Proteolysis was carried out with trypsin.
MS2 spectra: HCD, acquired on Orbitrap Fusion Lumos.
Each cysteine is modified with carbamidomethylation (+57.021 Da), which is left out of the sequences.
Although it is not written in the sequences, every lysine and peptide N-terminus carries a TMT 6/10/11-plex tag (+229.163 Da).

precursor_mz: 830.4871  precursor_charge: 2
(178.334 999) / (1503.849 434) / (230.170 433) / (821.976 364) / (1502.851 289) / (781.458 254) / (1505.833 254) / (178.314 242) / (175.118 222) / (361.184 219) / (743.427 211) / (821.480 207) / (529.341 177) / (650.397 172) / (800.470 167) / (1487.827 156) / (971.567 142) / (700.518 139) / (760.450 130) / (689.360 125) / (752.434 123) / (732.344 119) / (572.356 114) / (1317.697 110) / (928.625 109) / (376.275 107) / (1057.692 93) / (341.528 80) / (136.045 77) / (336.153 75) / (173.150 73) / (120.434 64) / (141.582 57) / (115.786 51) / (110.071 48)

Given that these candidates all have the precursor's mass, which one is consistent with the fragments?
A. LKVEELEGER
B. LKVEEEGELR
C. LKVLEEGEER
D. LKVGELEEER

Candidate A. b and y ions with a match: 9 for A, 7 for B, 4 for C and 4 for D.

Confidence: very high, 98%
Peak labels: 175.118 (y(1)) | 361.184 (y(3)) | 732.344 (y(6)) | 1317.697 (y(9)) | 700.518 (b(2)) | 928.625 (b(4)) | 529.341 (b(5)^2+) | 650.397 (b(7)^2+) | 743.427 (b(9)^2+) | 821.480 (precursor-H2O^2+) | 821.976 (precursor-NH3^2+) | 230.170 (intact tag)